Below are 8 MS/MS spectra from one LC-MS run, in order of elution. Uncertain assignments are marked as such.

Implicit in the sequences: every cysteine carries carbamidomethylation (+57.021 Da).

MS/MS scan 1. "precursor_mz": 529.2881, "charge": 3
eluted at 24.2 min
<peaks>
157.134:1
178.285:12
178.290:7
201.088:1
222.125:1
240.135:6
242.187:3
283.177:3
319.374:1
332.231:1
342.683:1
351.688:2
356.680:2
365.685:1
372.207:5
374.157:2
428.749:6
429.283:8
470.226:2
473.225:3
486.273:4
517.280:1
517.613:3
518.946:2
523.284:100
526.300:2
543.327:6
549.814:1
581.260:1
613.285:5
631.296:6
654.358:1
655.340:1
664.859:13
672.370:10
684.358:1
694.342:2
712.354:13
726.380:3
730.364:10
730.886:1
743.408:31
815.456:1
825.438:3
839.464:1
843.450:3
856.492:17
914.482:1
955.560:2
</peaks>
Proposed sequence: EKTEE(+14.02)VIAENPGKK - 0.90
Fragment matches: 201.088 int. AE | 240.135 b2-H2O | 283.177 int. PGK | 332.231 y3 | 356.680 b6-H2O++ | 365.685 b6++ | 372.207 y7++ | 374.157 int. TEE(+14.02) | 428.749 y8++ | 429.283 y4 | 470.226 b4-H2O | 473.225 int. TEE(+14.02)V | 486.273 y13+++ | 523.284 prec-H2O+++ | 526.300 y5-NH3 | 543.327 y5 | 549.814 y10++ | 613.285 b5-H2O | 631.296 b5 | 654.358 y6-H2O | 655.340 y6-NH3 | 664.859 y12++ | 672.370 y6 | 712.354 b6-H2O | 726.380 y7-NH3 | 730.364 b6 | 743.408 y7 | 815.456 a7 | 825.438 b7-H2O | 839.464 y8-NH3 | 843.450 b7 | 856.492 y8 | 914.482 b8 | 955.560 y9

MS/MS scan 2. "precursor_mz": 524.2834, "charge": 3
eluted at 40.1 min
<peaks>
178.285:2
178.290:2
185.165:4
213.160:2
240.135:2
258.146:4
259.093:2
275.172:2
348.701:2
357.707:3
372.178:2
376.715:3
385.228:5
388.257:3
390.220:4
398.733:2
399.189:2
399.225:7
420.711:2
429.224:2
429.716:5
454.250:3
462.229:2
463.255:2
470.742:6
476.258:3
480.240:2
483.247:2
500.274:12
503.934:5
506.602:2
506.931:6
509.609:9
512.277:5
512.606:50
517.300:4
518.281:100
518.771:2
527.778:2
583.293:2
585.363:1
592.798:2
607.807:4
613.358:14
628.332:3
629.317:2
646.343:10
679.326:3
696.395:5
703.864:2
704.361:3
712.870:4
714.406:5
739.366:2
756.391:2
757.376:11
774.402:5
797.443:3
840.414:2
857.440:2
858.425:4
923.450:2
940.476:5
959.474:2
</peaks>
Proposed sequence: KEELLTT(-18.01)QEELQK - 0.90
Fragment matches: 240.135 b2-H2O | 258.146 b2 | 259.093 int. EE | 275.172 y2 | 348.701 b6-H2O++ | 357.707 b6++ | 372.178 int. EEL | 388.257 y3 | 390.220 b7-H2O++ | 399.225 b7++ | 420.711 y7-NH3++ | 429.224 y7++ | 454.250 b8-H2O++ | 463.255 b8++ | 470.742 y8-H2O++ | 483.247 b4-NH3 | 500.274 b4 | 517.300 y4 | 518.281 prec-H2O+++ | 518.771 b9-H2O++ | 527.778 b9++ | 583.293 b10-H2O++ | 585.363 a5 | 613.358 b5 | 628.332 y5-H2O | 629.317 y5-NH3 | 646.343 y5 | 696.395 b6-H2O | 703.864 b12-H2O++ | 704.361 b12-NH3++ | 712.870 b12++ | 714.406 b6 | 756.391 y6-H2O | 757.376 y6-NH3 | 774.402 y6 | 797.443 b7 | 840.414 y7-NH3 | 857.440 y7 | 940.476 y8-H2O

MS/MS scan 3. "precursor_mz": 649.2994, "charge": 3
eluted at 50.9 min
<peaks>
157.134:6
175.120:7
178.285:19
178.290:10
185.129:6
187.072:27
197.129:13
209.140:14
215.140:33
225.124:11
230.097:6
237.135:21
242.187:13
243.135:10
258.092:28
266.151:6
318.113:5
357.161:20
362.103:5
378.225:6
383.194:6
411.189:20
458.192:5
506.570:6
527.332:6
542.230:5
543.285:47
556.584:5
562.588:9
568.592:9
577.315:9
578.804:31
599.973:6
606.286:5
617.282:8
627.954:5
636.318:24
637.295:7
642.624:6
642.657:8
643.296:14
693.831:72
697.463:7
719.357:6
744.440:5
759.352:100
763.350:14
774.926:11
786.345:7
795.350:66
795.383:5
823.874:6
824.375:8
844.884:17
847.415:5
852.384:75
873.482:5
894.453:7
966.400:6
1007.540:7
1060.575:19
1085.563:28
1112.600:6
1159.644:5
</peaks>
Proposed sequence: ELGEMDDAPDENE(+14.02)ALKR - 0.70; else ELGEMDDAPDENEALK(+14.02)R - 0.10
Positional isomers that this scan does not fully resolve.
Fragment matches for the first candidate: 157.134 int. AL-CO | 175.120 y1 | 185.129 int. AL | 187.072 int. GE | 215.140 a2 | 225.124 b2-H2O | 242.187 int. LK | 243.135 b2 | 318.113 int. GEM | 362.103 int. MDD | 411.189 b4-H2O | 458.192 int. ENE(+14.02)A | 542.230 b5-H2O | 543.285 y9++ | 568.592 y15+++ | 578.804 y10++ | 606.286 y16+++ | 636.318 y11++ | 643.296 prec-H2O+++ | 693.831 y12++ | 744.440 y6 | 759.352 y13++ | 823.874 y14++ | 824.375 y14++ 13C | 852.384 y15++ | 873.482 y7 | 1085.563 y9

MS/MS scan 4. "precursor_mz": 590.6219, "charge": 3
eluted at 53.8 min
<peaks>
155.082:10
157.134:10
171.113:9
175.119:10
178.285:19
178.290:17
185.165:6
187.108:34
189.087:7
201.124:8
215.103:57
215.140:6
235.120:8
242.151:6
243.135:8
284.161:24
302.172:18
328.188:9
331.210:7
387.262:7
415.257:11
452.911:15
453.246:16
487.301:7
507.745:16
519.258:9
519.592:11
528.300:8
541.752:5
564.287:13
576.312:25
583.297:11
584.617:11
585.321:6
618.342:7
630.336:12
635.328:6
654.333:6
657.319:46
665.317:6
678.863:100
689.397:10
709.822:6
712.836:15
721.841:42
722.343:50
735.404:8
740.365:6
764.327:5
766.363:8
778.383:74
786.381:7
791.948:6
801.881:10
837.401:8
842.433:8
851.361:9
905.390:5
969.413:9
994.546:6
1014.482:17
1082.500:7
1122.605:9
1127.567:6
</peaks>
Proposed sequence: AE(+14.02)IEGEIGDSHMGLAAR - 0.90
Fragment matches: 175.119 y1 | 187.108 a2 | 215.103 b2 | 242.151 int. GLA | 328.188 b3 | 487.301 y5 | 507.745 y10++ | 519.258 y15+++ | 519.592 y15+++ 13C | 564.287 y11++ | 584.617 prec-H2O+++ | 618.342 y6 | 657.319 y13++ | 712.836 y14-H2O++ | 721.841 y14++ | 722.343 y14++ 13C | 778.383 y15++ | 842.433 y8 | 1014.482 y10 | 1127.567 y11

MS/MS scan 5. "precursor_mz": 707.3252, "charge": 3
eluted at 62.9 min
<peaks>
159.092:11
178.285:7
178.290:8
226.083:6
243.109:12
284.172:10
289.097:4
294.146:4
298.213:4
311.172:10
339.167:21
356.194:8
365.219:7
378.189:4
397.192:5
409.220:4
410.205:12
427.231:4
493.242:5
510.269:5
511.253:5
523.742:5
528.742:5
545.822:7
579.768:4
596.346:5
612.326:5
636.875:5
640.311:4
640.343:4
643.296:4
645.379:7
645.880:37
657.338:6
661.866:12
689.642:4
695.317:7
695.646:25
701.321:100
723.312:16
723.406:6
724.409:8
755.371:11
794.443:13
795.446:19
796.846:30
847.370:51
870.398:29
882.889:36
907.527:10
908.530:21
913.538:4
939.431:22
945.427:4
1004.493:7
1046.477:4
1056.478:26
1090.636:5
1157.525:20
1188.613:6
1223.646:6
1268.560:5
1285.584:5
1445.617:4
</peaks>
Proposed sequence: QNLATFCQTWDDE(+14.02)NVHK - 0.85
Fragment matches: 159.092 imm(W) | 226.083 b2-NH3 | 243.109 b2 | 284.172 y2 | 289.097 int. CQ | 339.167 b3-NH3 | 356.194 b3 | 378.189 y6++ | 409.220 b4-H2O | 410.205 b4-NH3 | 427.231 b4 | 510.269 b5-H2O | 511.253 b5-NH3 | 528.742 y8++ | 640.343 y5 | 643.296 y10++ | 657.338 b6-H2O | 701.321 prec-H2O+++ | 723.312 y11++ | 755.371 y6 | 796.846 y12++ | 847.370 y13++ | 870.398 y7 | 882.889 y14++ | 939.431 y15++ | 945.427 b8-H2O | 1046.477 b9-H2O | 1056.478 y8 | 1157.525 y9 | 1268.560 y10-NH3 | 1285.584 y10 | 1445.617 y11

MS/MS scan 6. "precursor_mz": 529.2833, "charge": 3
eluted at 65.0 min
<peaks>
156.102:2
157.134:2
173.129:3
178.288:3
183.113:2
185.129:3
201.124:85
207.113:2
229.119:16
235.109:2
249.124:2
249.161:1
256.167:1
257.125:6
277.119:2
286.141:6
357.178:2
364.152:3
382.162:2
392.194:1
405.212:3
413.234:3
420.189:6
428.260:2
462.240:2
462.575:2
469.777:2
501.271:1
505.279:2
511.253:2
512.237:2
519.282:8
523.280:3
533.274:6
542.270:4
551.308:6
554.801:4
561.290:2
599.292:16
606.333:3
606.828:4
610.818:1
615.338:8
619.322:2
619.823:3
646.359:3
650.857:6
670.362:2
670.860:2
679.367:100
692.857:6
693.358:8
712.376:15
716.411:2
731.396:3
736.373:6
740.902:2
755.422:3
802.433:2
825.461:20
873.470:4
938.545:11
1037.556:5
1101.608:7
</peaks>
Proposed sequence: DIGAQYIIIGHSE(+14.02)R - 0.85
Fragment matches: 201.124 a2 | 229.119 b2 | 257.125 int. GAQ | 286.141 b3 | 357.178 b4 | 405.212 y3 | 413.234 y7++ | 420.189 int. GAQY | 469.777 y8++ | 523.280 prec-H2O+++ | 542.270 y4 | 551.308 y9++ | 599.292 y5 | 606.333 y10-H2O++ | 606.828 y10-NH3++ | 615.338 y10++ | 650.857 y11++ | 670.362 y12-H2O++ | 670.860 y12-NH3++ | 679.367 y12++ | 712.376 y6 | 825.461 y7 | 938.545 y8 | 1101.608 y9

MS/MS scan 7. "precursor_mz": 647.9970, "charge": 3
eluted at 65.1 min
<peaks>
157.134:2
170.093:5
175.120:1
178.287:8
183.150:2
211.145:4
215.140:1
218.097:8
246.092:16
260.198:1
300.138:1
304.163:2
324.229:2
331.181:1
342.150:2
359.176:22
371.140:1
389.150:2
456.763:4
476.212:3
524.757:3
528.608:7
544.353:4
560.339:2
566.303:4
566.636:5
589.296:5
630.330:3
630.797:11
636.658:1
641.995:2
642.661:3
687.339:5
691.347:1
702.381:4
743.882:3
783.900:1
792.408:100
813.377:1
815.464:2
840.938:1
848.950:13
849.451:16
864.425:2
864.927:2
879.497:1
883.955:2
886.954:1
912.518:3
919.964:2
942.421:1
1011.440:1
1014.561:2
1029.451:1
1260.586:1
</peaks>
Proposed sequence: NMLPLLPDSEGSVREER - 0.99
Fragment matches: 175.120 y1 | 183.150 int. LP-CO | 211.145 int. LP | 218.097 a2 | 246.092 b2 | 304.163 y2 | 324.229 int. LPL | 331.181 a3 | 342.150 b3-NH3 | 359.176 b3 | 524.757 y9++ | 528.608 y14+++ | 566.303 y15+++ | 566.636 y15+++ 13C | 630.797 y11++ | 641.995 prec-H2O+++ | 687.339 y12++ | 743.882 y13++ | 783.900 y14-NH3++ | 792.408 y14++ | 848.950 y15++ | 849.451 y15++ 13C | 1260.586 y11

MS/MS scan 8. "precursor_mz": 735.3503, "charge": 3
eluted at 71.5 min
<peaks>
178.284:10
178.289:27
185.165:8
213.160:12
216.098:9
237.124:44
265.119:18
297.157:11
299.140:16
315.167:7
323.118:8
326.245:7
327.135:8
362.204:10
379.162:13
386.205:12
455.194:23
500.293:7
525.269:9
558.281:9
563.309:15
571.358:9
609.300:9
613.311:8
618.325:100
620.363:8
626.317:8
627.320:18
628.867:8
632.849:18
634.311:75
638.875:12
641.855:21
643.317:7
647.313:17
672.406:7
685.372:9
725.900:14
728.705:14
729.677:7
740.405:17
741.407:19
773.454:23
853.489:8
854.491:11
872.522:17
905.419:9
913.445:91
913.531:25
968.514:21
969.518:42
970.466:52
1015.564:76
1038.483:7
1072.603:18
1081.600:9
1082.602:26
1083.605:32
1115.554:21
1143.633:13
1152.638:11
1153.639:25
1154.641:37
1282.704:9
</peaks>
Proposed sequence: TYNPQDIEQPLYEHWE(+14.02)K - 0.35
Fragment matches: 237.124 a2 | 265.119 b2 | 379.162 b3 | 558.281 y8++ | 609.300 y14+++ | 613.311 y4 | 647.313 y15+++ | 729.677 prec-NH3+++ | 905.419 y6 | 913.445 y14++ | 970.466 y15++ | 1115.554 y8

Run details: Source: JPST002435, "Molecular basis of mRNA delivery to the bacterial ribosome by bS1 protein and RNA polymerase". Taxon: Escherichia coli. Recorded for this sample: fraction: peptide SEC fraction 10. Digestion enzyme: trypsin. Instrument: Orbitrap Fusion Lumos, HCD.